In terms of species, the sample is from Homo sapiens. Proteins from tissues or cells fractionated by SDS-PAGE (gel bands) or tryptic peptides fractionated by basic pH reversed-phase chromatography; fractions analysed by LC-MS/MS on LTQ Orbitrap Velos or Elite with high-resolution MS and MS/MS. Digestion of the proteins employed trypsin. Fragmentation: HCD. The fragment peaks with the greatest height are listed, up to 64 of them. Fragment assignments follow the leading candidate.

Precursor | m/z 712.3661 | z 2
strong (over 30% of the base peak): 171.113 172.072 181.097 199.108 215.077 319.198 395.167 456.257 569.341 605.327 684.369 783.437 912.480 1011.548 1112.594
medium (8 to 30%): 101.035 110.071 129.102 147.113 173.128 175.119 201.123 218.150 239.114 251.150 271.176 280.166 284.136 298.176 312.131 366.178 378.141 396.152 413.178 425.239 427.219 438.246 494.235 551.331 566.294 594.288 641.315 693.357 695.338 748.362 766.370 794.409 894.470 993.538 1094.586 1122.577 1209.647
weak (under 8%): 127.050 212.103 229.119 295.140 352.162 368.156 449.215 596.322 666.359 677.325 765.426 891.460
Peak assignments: 147.113 [y1+]; 218.150 [y2+]; 319.198 [y3+]; 456.257 [y4+]; 569.341 [y5+]; 684.369 [y6+]; 783.437 [y7+]; 912.480 [y8+]; 1011.548 [y9+]; 1112.594 [y10+]; 1209.647 [y11+]; 605.327 [y11++]; 101.035 [b1+]; 215.077 [b2+]; 312.131 [b3+]; 413.178 [b4+]; 129.102 [y1-H2O+]; 201.123 [y2-NH3+]; 438.246 [y4-H2O+]; 551.331 [y5-H2O+]; 666.359 [y6-H2O+]; 765.426 [y7-H2O+]; 894.470 [y8-H2O+]; 993.538 [y9-H2O+]; 1094.586 [y10-H2O+]; 596.322 [y11-H2O++]; 395.167 [b4-H2O+]; 396.152 [b4-NH3+]; 494.235 [b5-H2O+]; 284.136 [a3+]; 171.113 [PT-CO internal]; 181.097 [PT-H2O internal]; 199.108 [PT internal]; 212.103 [NP internal]; 229.119 [VE internal]; 239.114 [HT internal]; 251.150 [LH internal]; 280.166 [PTV-H2O internal]; 298.176 [PTV internal]; 366.178 [DLH internal]; 427.219 [PTVE internal]; 641.315 [PTVEVD internal]; 110.071 [imm H]
Suggested sequence: (carb)-GNPTVEVDLHTAK (firm)
Calculated monoisotopic mass: 1422.7103 Da; Error: +5.2 ppm; Explained intensity: 80%; Source protein: Beta-enolase (ENO3, P13929); Position in protein: 16-28